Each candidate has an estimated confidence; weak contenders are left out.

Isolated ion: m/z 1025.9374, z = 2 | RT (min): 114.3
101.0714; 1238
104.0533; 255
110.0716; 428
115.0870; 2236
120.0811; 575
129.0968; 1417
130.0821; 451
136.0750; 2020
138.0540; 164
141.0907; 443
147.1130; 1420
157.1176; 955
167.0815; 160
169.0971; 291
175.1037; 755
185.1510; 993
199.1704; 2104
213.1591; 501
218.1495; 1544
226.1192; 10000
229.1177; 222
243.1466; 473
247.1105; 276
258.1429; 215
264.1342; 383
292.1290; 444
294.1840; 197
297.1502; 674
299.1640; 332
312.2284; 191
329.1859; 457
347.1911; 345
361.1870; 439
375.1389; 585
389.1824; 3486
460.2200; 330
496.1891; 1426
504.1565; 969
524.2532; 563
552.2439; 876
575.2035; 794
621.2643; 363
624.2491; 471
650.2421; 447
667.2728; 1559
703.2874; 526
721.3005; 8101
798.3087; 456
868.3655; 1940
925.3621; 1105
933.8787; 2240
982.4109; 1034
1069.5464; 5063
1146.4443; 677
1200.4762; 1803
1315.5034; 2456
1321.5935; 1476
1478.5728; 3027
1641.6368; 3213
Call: IAPQYYDMSNFPQC(mmts)EAK [99%]
Molecular formula: C90H131N21O28S3; Monoisotopic mass: 2049.8635 Da; Explained intensity: 70%; Bonds covered: 13 of 16; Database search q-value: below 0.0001
Annotation: 226.1192: int PQ, 721.3005: y_6, 389.1824: int PQY, 1641.6368: y_13, 1478.5728: y_12, 1315.5034: y_11, 933.8787: y_15++, 136.0750: immonium Y, 868.3655: y_7, 1200.4762: y_10, 667.2728: int PQYYD, 218.1495: y_2, 496.1891: y_4, 147.1130: y_1, 101.0714: immonium Q, 925.3621: y_15-NH3++, 982.4109: y_8, 504.1565: int PQC(mmts)E, 552.2439: int PQYY, 120.0811: immonium F, 703.2874: y_6-H2O, 624.2491: y_5, 329.1859: y_3-H2O, 798.3087: int PQYYDM, 292.1290: int QY, 264.1342: int QY-CO, 347.1911: y_3, 460.2200: int APQY, 169.0971: int AP, 104.0533: immonium M

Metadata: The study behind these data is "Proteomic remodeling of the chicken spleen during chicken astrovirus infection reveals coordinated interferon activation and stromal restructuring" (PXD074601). The sample is from Gallus gallus. Spleen homogenized in SDS buffer, FASP digestion with trypsin/LysC after TCEP reduction and MMTS alkylation; nanoAcquity UPLC RP-18 160 min gradient, Q Exactive, data-dependent top-12 MS/MS, label-free quantification. Sample conditions: strain: specific-pathogen-free White Leghorn; material: spleen; time: 4 days post-infection. Digestion: trypsin. Mass spectrometer: Q Exactive.